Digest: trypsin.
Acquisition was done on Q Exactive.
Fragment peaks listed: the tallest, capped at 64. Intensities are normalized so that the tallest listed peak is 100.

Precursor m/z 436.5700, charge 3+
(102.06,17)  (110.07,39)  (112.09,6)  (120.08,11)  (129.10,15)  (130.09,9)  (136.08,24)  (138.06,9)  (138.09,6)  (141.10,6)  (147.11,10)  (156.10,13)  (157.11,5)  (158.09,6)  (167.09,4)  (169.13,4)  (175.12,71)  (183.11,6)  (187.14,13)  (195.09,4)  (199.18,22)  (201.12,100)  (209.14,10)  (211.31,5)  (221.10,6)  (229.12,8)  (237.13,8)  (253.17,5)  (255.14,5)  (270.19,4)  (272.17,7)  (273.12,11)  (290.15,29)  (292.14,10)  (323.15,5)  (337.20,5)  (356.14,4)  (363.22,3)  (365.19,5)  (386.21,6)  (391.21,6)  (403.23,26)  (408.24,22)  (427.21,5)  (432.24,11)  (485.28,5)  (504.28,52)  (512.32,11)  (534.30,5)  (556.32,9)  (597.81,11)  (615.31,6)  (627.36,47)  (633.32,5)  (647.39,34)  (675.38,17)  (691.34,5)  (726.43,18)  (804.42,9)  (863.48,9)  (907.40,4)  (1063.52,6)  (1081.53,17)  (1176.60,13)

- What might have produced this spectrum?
  LIREYETIDR
Chance of being right: 0.99
Competing matches: none in contention

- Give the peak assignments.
  102.06 = immonium E; 112.09 = immonium R-NH3; 136.08 = immonium Y; 157.11 = y1-H2O; 158.09 = y1-NH3; 175.12 = y1; 199.18 = a2; 273.12 = y2-NH3; 290.15 = y2; 403.23 = y3; 504.28 = y4; 512.32 = b4; 597.81 = y9^2; 615.31 = y5-H2O; 633.32 = y5; 647.39 = a5; 675.38 = b5; 804.42 = b6; 907.40 = y7-H2O; 1063.52 = y8-H2O; 1081.53 = y8; 1176.60 = y9-H2O

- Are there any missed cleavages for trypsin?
  1 (after R3).